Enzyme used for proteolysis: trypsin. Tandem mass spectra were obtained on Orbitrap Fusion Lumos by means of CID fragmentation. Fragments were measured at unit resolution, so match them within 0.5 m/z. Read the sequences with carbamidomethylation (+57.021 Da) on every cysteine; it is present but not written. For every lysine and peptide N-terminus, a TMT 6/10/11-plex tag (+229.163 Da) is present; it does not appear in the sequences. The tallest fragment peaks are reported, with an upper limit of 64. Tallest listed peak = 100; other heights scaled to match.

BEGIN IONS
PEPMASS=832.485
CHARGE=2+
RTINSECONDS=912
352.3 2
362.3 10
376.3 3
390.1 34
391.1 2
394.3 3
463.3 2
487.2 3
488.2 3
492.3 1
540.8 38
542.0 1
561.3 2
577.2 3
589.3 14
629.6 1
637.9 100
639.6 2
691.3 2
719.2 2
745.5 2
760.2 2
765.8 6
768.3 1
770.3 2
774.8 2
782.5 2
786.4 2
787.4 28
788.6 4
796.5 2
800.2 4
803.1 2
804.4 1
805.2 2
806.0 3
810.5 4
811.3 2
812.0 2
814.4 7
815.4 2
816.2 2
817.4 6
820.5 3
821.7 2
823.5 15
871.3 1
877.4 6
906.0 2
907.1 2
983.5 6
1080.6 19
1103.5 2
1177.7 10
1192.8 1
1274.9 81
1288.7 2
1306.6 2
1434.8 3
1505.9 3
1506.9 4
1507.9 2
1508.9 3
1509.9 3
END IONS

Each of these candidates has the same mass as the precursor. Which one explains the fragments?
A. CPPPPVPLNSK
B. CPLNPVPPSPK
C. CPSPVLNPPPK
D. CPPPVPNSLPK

Option A. Matched b and y ions by option: 17 for A, 9 for B, 10 for C and 15 for D.

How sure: 99%
Peak identities:
362.3	a1
376.3	y1
390.1	b1
391.1	b1 13C
394.3	y5(2+)
463.3	y2
487.2	b2
540.8	y8(2+)
577.2	y3
589.3	y9(2+)
637.9	y10(2+)
760.2	b5-18
770.3	y5-17
787.4	y5
788.6	y5 13C
823.5	p-18(2+)
877.4	b6
983.5	y7
1080.6	y8
1177.7	y9
1274.9	y10